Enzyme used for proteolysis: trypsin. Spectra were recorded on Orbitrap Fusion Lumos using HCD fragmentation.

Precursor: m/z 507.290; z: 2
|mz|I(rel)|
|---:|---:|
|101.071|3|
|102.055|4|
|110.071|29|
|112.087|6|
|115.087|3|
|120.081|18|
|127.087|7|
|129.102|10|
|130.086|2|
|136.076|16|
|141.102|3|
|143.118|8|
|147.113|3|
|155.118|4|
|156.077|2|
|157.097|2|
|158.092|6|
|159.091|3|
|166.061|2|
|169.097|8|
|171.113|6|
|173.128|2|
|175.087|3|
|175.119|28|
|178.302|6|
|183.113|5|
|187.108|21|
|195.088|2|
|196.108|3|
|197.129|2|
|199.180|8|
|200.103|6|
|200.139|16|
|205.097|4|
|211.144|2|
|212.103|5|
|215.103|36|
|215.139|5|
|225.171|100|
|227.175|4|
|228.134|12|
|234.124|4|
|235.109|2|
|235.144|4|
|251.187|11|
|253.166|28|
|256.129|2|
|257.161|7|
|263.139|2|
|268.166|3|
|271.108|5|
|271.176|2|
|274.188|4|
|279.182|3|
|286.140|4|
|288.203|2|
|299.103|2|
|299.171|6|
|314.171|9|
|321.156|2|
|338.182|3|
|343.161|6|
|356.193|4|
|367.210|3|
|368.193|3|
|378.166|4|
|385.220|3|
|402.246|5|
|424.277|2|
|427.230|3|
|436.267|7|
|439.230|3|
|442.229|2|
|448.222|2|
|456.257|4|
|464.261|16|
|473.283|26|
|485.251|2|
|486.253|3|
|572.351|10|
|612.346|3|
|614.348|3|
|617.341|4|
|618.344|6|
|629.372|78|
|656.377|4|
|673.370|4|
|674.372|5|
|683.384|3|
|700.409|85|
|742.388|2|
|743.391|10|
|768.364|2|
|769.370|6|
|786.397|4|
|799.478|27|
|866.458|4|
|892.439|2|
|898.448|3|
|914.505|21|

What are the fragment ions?
| m/z | ion |
|---|---|
| 175.119 | y1 +R |
| 274.188 | y2 +V |
| 402.246 | y3 +Q |
| 473.283 | y4 +A |
| 572.351 | y5 +V |
| 629.372 | y6 +G |
| 700.409 | y7 +A |
| 799.478 | y8 +V |
| 914.505 | y9 +D |
| 215.103 | b2 +VD |
| 314.171 | b3 +V |
| 442.229 | b5 +AG |
| 158.092 | y1-NH3 |
| 257.161 | y2-NH3 |
| 385.220 | y3-NH3 |
| 456.257 | y4-NH3 |
| 683.384 | y7-NH3 |
| 187.108 | a2 |
| 129.102 | internal-GV-CO |
| 143.118 | internal-VA-CO |
| 157.097 | internal-GV |
| 171.113 | internal-VA |
| 200.103 | internal-AQ |
| 200.139 | internal-QV-CO |
| 228.134 | internal-QV |
| 286.140 | internal-DVA |
| 299.171 | internal-VAQ |
| 343.161 | internal-DVAG |
| 356.193 | internal-GVAQ |
| 101.071 | Imm-Q |
| 112.087 | Imm-R-NH3 |

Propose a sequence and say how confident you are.
VDVAGVAQVR, 99%

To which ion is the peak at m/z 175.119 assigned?
Peak m/z 175.119 -> y1: the last residue (R), charge 1+.

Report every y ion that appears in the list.
y1, y2, y3, y4, y5, y6, y7, y8 and y9.

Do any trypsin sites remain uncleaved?
Zero missed sites.